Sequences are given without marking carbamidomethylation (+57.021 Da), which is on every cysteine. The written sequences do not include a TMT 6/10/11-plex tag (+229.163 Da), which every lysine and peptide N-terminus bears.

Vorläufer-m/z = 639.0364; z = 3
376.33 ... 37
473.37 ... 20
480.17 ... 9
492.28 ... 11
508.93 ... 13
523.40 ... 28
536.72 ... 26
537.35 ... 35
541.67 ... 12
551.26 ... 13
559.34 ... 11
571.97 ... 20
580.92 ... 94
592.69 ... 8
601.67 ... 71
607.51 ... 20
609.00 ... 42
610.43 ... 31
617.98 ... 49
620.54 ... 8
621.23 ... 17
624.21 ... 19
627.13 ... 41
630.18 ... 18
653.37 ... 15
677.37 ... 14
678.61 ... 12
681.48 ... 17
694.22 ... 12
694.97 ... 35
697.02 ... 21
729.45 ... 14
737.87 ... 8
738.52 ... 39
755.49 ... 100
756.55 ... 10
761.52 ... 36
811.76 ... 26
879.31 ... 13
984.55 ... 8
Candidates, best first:
* ETVPVPPEGVASFK [secure, 99%]
Mass error: +0.3 ppm; Intensity explained: 49%; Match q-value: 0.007; Source protein: E3 ubiquitin-protein ligase TRIM56 (TRIM56, Q9BRZ2); Residues: 61-74; Residues the ladder does not order: E1-V3, P4-V5, P6-V10
Labelled peaks:
376.33  y1
523.40  y2
559.34  b3
571.97  y9-H2O++
580.92  y9++
609.00  b10-H2O++
610.43  y3
617.98  b10++
653.37  b11++
681.48  y4
697.02  b12++
755.49  b5
756.55  b5 isotope
761.52  b13-H2O++

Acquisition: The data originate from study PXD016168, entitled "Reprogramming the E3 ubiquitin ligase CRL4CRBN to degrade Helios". Sample organism: Homo sapiens. Experimental condition: run type: fraction series; strain: Jurkat; material: cells; health: T-cell acute lymphoblastic leukemia cell line; time: 4 hours; tmt channels: vehicle (DMSO) x3, ALV1 1 µM, ALV2 1 µM; fraction: 8. Protein digestion was performed with trypsin. Spectra from Orbitrap Fusion Lumos, fragmentation method CID. Expect fragment mass errors of up to 0.5 m/z.